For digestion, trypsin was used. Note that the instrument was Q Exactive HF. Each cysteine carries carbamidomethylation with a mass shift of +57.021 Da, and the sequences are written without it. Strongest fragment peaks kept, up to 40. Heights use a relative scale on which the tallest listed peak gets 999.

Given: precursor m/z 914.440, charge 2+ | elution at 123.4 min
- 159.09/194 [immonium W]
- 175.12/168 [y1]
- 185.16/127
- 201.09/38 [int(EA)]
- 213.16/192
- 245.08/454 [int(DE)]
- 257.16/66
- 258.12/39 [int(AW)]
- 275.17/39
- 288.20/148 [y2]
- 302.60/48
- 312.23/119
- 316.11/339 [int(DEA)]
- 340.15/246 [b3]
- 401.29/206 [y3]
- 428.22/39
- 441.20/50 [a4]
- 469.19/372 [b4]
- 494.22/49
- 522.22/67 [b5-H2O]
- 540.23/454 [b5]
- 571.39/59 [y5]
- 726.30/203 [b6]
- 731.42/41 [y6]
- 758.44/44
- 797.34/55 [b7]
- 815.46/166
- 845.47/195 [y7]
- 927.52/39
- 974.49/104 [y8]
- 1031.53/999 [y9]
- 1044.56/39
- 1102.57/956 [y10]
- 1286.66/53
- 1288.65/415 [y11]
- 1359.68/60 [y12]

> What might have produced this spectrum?
[Gln->pyro-Glu]-QLDEAWAGENCGLLLR (0.99)
Likely interfering peptide: VIVFATGPAAEAAIAAGADEVGGAELIQK (3+), giving 213.16 b2; 275.17 y2; 312.23 b3; 758.44 y7; 815.46 y8; 927.52 b10; 1286.66 y13